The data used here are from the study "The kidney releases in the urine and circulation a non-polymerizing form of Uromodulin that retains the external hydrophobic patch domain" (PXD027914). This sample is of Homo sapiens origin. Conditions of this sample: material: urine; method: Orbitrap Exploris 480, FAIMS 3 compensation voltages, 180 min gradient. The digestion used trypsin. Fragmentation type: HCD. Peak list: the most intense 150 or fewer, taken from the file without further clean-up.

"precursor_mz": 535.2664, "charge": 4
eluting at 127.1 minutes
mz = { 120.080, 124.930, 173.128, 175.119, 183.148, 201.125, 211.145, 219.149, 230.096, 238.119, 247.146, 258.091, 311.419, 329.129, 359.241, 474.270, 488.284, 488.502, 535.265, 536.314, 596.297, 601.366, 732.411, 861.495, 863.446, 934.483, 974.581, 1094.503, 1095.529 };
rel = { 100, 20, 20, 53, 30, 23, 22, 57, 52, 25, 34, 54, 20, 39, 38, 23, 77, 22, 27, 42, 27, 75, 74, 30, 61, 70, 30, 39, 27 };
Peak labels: 120.08 is imm F | 175.12 is y1+ | 219.15 is a2+ | 230.10 is int PC(cam)-CO | 247.15 is b2+ | 258.09 is int PC(cam) | 329.13 is int PC(cam)A | 359.24 is y3+ | 474.27 is b5+ | 488.28 is y4+ | 535.27 is parent++++ | 601.37 is y5+ | 732.41 is y6+ | 863.45 is y7+ | 934.48 is y8+ | 1094.50 is y9+
Peptide matches:
- VFVGATDSAVPC(cam)AMMLELAR (very strong, 99%)
Modified residues: carbamidomethylation on C12
Formula: C92H152N24O28S3
Calculated monoisotopic mass: 2137.0370 Da
Error: -0.2 ppm
Share of listed intensity explained: 72%
Bonds covered: 10 of 19
From protein: Glutaminyl-peptide cyclotransferase (QPCT, Q16769)
Location: 153-172
Taxon: Homo sapiens